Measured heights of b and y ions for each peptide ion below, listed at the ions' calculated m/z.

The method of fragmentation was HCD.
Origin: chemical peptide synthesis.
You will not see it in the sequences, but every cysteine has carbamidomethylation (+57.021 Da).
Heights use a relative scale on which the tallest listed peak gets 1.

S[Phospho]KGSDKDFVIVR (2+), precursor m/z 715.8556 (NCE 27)
-----
175.119	0.140 y1
274.187	0.090 y2
296.101	0.060 b2
387.271	0.100 y3
555.181	0.040 b5
568.309	0.380 y10++
632.356	0.340 y11++
633.408	0.260 y5
748.435	0.200 y6
798.303	0.050 b7
876.530	0.250 y7
991.557	0.090 y8
1078.589	0.360 y9
1135.611	1.000 y10
1256.592	0.050 b11
-----

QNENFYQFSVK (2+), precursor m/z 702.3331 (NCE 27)
-----
147.113	0.400 y1
243.109	0.270 b2
246.181	0.220 y2
333.213	0.550 y3
372.151	0.140 b3
459.740	0.020 y7++
480.282	0.650 y4
486.194	0.040 b4
516.761	0.020 y8++
608.340	0.650 y5
633.263	0.040 b5
638.304	0.020 y10++
771.404	1.000 y6
796.326	0.030 b6
918.472	0.430 y7
924.385	0.020 b7
1032.515	0.380 y8
1161.557	0.290 y9
1275.600	0.080 y10
-----

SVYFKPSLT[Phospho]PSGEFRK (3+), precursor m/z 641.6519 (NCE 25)
-----
147.113	0.030 y1
187.108	0.270 b2
318.677	0.010 y5++
350.171	0.090 b3
410.719	0.420 y7++
450.282	0.030 y3
497.239	0.020 b4
625.334	0.010 b5
636.346	0.070 y5
649.811	0.170 y11++
713.858	0.130 y12++
723.378	0.040 y6
787.392	0.230 y13++
820.431	0.440 y7
868.924	1.000 y14++
922.503	0.040 b8
1103.517	0.020 b9
1298.614	0.050 y11
-----

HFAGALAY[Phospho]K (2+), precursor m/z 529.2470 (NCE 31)
-----
147.113	0.240 y1
285.135	0.850 b2
356.172	0.070 b3
390.142	0.510 y2
413.193	0.030 b4
461.180	0.390 y3
484.230	0.080 b5
574.264	0.170 y4
597.314	0.130 b6
645.301	0.070 y5
668.352	0.160 b7
702.322	0.340 y6
773.359	1.000 y7
911.381	0.070 b8
920.428	0.540 y8
-----

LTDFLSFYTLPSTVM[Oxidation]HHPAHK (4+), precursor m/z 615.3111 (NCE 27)
-----
147.113	0.020 y1
215.139	0.080 b2
284.172	0.020 y2
330.166	0.020 b3
419.877	0.150 y11+++
452.262	0.070 y4
457.571	0.010 y12+++
477.234	0.030 b4
537.269	0.040 y9++
580.785	0.040 y10++
589.320	0.030 y5
590.318	0.050 b5
629.311	1.000 y11++
677.350	0.030 b6
685.854	0.090 y12++
736.377	0.150 y13++
817.909	0.080 y14++
824.419	0.070 b7
873.415	0.010 y7
891.443	0.030 y15++
934.959	0.050 y16++
935.458	0.050 b16++
987.482	0.020 b8
991.501	0.010 y17++
1052.514	0.010 b18++
1088.530	0.030 b9
1257.616	0.010 y11
-----

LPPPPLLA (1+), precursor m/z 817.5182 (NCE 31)
-----
211.144	0.170 b2
308.197	0.100 b3
405.250	0.110 b4
413.276	0.070 y4
502.302	0.040 b5
510.329	0.500 y5
607.381	1.000 y6
615.386	0.060 b6
704.434	0.530 y7
728.471	0.060 b7
-----

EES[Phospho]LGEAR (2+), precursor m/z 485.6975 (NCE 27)
-----
175.119	0.050 y1
246.156	0.200 y2
259.092	0.050 b2
375.199	0.110 y3
426.091	0.010 b3
432.220	1.000 y4
545.304	0.080 y5
712.303	0.070 y6
-----

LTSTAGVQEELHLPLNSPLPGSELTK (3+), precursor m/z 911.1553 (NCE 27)
-----
147.113	0.020 y1
215.139	0.420 b2
248.160	0.060 y2
361.245	0.040 y3
366.200	0.030 y7++
403.219	0.030 b4
471.269	0.070 y9++
474.256	0.110 b5
490.287	0.020 y4
514.785	0.030 y10++
531.277	0.050 b6
630.346	0.060 b7
633.820	0.070 b12++
634.341	0.070 y6
676.875	0.290 y13++
690.362	0.040 b13++
731.393	0.670 y7
733.417	0.110 y14++
758.404	0.040 b8
795.430	0.050 b15++
801.946	0.080 y15++
844.477	0.040 y8
852.452	0.030 b16++
858.488	0.070 y16++
887.447	0.060 b9
895.968	0.070 b17++
923.009	0.080 y17++
941.530	0.510 y9
944.494	0.020 b18++
987.531	0.170 y18++
1001.036	0.020 b19++
1016.490	0.030 b10
1028.562	0.190 y10
1051.560	0.460 y19++
1101.094	0.190 y20++
1121.589	0.110 b22++
1129.605	1.000 y21++
1142.605	0.170 y11
1165.124	0.480 y22++
1215.647	0.200 y23++
1242.653	0.030 b24++
1255.689	0.030 y12
1259.163	0.640 y24++
1266.632	0.080 b12
1309.687	0.100 y25++
1352.742	0.610 y13
1379.717	0.100 b13
1465.826	0.080 y14
1476.769	0.020 b14
1602.885	0.030 y15
-----

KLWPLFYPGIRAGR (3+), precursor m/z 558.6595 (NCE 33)
-----
175.119	0.250 y1
242.186	0.060 b2
303.178	0.010 y3
363.722	0.030 y7++
428.266	0.110 b3
445.254	0.030 y8++
518.788	0.090 y9++
575.330	0.080 y10++
623.856	1.000 y11++
629.384	0.020 y6
716.896	0.390 y12++
726.437	0.040 y7
773.438	0.220 y13++
889.500	0.030 y8
-----

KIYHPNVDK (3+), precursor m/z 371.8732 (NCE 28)
-----
147.113	0.350 y1
262.140	0.250 y2
271.658	0.050 b4++
286.656	1.000 y5++
355.185	0.340 y6++
361.208	0.220 y3
377.206	0.100 b6++
436.717	0.270 y7++
475.251	0.430 y4
484.253	0.050 b8++
493.259	0.300 y8++
542.309	0.320 b4
572.304	0.960 y5
709.363	0.200 y6
872.426	0.040 y7
-----